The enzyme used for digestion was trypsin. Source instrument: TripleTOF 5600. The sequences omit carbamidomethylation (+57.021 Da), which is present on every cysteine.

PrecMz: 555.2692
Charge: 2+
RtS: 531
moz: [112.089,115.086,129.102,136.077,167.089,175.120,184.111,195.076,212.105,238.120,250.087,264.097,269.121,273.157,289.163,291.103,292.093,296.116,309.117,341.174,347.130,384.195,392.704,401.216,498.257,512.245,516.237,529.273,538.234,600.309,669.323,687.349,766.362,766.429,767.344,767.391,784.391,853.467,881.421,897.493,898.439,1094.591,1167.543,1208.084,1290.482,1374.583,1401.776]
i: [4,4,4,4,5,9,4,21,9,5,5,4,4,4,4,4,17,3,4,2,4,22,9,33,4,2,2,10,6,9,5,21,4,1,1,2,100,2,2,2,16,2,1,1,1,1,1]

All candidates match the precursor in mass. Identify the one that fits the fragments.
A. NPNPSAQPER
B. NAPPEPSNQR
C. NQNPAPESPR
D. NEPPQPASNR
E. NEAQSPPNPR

A - NPNPSAQPER. Number of matched b and y ions: 10 for A, 2 for B, 2 for C, 3 for D and 2 for E.

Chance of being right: 99%
Fragment assignments:
112.089  R-NH3 immonium
175.120  y1
184.111  a2
195.076  b2-NH3
212.105  b2
309.117  b3-NH3
384.195  y3-NH3
392.704  y7++
401.216  y3
498.257  y9++
512.245  y4-NH3
529.273  y4
600.309  y5
669.323  y6-H2O
687.349  y6
784.391  y7
881.421  y8-NH3
898.439  y8